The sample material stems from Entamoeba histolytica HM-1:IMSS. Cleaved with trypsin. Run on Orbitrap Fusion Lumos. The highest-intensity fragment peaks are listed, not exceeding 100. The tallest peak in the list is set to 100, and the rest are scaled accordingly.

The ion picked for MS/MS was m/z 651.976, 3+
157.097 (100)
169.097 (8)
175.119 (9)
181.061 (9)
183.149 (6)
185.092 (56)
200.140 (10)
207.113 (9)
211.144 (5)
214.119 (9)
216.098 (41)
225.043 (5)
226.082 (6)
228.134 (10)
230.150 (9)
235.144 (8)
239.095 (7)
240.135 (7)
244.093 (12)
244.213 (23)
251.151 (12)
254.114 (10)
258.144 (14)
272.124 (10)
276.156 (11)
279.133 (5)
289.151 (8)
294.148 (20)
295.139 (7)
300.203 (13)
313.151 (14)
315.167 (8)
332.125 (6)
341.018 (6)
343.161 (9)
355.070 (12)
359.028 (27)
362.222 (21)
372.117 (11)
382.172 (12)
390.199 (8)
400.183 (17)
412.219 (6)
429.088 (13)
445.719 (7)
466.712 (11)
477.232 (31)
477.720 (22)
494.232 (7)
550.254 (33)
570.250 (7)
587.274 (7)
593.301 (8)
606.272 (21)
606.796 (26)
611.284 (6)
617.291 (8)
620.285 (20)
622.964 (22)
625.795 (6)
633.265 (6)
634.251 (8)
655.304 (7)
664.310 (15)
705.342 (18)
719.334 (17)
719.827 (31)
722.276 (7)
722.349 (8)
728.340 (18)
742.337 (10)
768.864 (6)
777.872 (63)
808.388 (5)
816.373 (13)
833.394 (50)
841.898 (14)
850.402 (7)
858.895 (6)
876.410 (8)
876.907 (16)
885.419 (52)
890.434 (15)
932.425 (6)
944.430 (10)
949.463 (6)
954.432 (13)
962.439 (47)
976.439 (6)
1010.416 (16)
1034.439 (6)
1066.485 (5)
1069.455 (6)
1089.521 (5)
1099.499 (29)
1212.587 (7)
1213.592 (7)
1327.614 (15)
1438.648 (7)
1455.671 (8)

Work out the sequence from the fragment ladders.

For precursor m/z 651.976 and charge 3+: neutral mass 1952.906 Da.

With water plus a proton (19.018) as the starting point, the y ladder from the C-terminus reads:
y2 276.156: +257.138 = maybe E + K, or R + T; order not shown
y3 390.199: +114.043 = N
y4 477.232: +87.033 = S
y5 606.272: +129.040 = E
y6 705.342: +99.070 = V
y7 833.394: +128.052 = Q
y8 962.439: +129.045 = E
y9 1099.499: +137.060 = H
y10 1212.587: +113.088 = L/I
y11 1327.614: +115.027 = D
y12 1455.671: +128.057 = Q
Spacing between the final y ion and MH+: 498.24 = residues not identified by this step

With a proton (1.007) as the starting point, the b ladder from the N-terminus reads:
b2 185.092: +184.085 = maybe P + S; order not shown
b3 272.124: +87.032 = S
b4 400.183: +128.059 = Q
b? 742.337: +342.154 = residues not identified by this step

From b 400.183, y 1455.671 and the neutral mass: 99.07 = V

Together the steps give <gap 184.085>SQVQDLHEQVESN<gap 257.138>, with each open stretch written as its mass. L = Leu or Ile.

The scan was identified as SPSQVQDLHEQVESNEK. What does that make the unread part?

Gap 184.085 -> SP (184.085)
Gap 257.138 -> EK (257.138)
Peptide mass: 1952.908 Da (calculated).

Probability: 99%
Ions assigned: a_2 (157.097); b_2 (185.092); QV-CO internal (200.140); SQ internal (216.098); QV internal (228.134); QD internal (244.093); LH internal (251.151); b_3-H2O (254.114); y_2-H2O (258.144); b_3 (272.124); y_2 (276.156); PSQ-H2O internal (295.139); PSQ internal (313.151); SQV internal (315.167); VQD internal (343.161); b_4-H2O (382.172); y_3 (390.199); b_4 (400.183); PSQV internal (412.219); y_4 (477.232); QDLH internal (494.232); y_9++ (550.254); y_5 (606.272); y_10++ (606.796); y_16+++ (622.964); y_11-H2O++ (655.304); y_11++ (664.310); y_6 (705.342); y_12-H2O++ (719.334); y_12-NH3++ (719.827); y_12++ (728.340); b_7 (742.337); y_13-H2O++ (768.864); y_13++ (777.872); y_7-NH3 (816.373); y_7 (833.394); y_14++ (841.898); y_15-H2O++ (876.410); y_15-NH3++ (876.907); y_15++ (885.419); y_8-H2O (944.430); y_8 (962.439); y_9 (1099.499); y_10 (1212.587); y_10 isotope (1213.592); y_11 (1327.614); y_12-NH3 (1438.648); y_12 (1455.671)